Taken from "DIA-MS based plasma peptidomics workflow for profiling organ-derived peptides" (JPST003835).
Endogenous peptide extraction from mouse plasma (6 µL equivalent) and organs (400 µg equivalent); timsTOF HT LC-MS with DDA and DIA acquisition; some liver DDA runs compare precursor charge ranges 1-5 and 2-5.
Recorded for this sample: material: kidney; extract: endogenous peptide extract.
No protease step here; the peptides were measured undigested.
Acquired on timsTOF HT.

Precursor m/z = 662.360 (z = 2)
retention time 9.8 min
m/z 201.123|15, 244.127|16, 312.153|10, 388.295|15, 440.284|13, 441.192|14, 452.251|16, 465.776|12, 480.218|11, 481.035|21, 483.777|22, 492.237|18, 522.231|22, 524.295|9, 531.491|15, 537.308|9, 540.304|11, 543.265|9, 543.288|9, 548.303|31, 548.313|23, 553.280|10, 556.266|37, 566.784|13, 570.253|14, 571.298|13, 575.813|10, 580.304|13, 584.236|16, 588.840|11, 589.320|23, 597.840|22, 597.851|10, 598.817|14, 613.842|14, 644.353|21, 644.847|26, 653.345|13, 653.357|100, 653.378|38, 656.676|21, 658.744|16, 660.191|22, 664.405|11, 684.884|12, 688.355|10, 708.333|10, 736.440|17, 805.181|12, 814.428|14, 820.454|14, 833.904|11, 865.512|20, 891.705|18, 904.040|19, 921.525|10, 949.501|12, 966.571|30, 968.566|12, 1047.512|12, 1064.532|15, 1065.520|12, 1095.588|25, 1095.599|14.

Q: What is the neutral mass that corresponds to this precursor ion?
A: 1322.705 Da [(m/z − 1.00728) × 2].

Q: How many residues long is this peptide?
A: 11 residues long.

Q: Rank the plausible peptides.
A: EVETFDKSKLK
How sure: confident
Could also be: none

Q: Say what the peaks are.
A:
653.357,p-H2O++
548.303,y9++
966.571,y8+
589.320,y10-NH3++
597.840,y10++
483.777,y8++
865.512,y7+
388.295,y3+
201.123,a2+
1064.532,b9+
441.192,b4-H2O+
1095.599,y9+
580.304,b10-H2O++
1047.512,b9-NH3+
588.840,y10-H2O++

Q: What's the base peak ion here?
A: The ion observed at m/z 653.357 is p-H2O++. It represents the whole peptide after loss of water.

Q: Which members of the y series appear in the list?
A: y3, y7, y8, y9 and y10.